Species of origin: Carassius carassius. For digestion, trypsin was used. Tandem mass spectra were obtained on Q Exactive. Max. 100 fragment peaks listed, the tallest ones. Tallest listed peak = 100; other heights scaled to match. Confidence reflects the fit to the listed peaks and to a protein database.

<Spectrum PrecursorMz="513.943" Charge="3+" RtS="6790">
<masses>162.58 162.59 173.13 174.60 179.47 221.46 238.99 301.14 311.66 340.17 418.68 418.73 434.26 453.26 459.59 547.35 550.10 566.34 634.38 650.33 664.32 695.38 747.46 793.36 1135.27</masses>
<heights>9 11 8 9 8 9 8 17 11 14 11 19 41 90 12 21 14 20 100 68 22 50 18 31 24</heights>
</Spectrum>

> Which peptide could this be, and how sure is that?
RNS[Phospho]LIEISLSSLK
Confidence: 99%

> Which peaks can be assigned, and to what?
340.17: b3-H3PO4
434.26: y4
453.26: b4-H3PO4
547.35: y5
566.34: b5-H3PO4
634.38: y6
664.32: b5
695.38: b6-H3PO4
747.46: y7
793.36: b6

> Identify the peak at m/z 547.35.
The annotation at m/z 547.35 is y5, which stands for the last 5 residues (LSSLK), charge 1+.